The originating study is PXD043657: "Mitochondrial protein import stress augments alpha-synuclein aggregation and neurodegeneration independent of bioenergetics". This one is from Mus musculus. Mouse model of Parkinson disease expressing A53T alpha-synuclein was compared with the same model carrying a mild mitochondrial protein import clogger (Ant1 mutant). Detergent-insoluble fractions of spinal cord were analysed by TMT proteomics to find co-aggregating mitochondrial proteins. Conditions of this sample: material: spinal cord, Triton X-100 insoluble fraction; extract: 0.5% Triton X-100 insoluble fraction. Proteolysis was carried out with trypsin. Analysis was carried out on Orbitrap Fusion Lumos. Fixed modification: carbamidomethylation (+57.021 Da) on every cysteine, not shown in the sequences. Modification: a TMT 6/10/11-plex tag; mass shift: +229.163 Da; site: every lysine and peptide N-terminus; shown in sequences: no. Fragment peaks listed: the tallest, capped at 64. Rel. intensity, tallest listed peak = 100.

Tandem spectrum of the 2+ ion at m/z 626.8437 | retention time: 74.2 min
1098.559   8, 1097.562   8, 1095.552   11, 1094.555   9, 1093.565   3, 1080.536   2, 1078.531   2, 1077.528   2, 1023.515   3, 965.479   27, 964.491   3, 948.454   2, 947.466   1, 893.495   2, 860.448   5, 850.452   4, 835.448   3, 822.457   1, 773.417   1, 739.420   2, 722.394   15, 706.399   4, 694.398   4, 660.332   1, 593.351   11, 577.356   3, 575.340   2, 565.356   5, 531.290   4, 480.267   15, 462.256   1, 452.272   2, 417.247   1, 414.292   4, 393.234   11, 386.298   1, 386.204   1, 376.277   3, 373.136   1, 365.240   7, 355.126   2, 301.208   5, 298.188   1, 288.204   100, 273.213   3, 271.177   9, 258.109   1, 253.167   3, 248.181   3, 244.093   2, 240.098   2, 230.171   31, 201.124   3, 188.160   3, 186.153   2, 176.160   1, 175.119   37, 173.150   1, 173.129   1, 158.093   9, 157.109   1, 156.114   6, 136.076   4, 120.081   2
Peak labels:
175.119 y1 +R
288.204 y2 +I
531.290 y4 +QD
660.332 y5 +E
773.417 y6 +L
860.448 y7 +S
393.234 b1 +Y
480.267 b2 +S
593.351 b3 +L
722.394 b4 +E
850.452 b5 +Q
965.479 b6 +D
157.109 y1-H2O
158.093 y1-NH3
271.177 y2-NH3
386.204 y3-NH3
462.256 b2-H2O
575.340 b3-H2O
947.466 b6-H2O
948.454 b6-NH3
365.240 a1
452.272 a2
565.356 a3
694.398 a4
822.457 a5
173.129 internal SL-CO
201.124 internal SL
240.098 internal EQ-H2O
244.093 internal QD
258.109 internal EQ
355.126 internal EQD-H2O
373.136 internal EQD
136.076 Imm-Y
230.171 cleaved tag
Likeliest peptide: YSLEQDIR 99%
Chemical formula: C52[13C]4H90N13[15N]O18
Error: +5.3 ppm
Intensity explained: 76%
Bond coverage: 7 of 7
Protein: Epidermal growth factor receptor substrate 15-like 1 (Eps15l1, Q60902)
Precursor neutral mass: 1251.673 Da
Order not fixed by the main ion series: none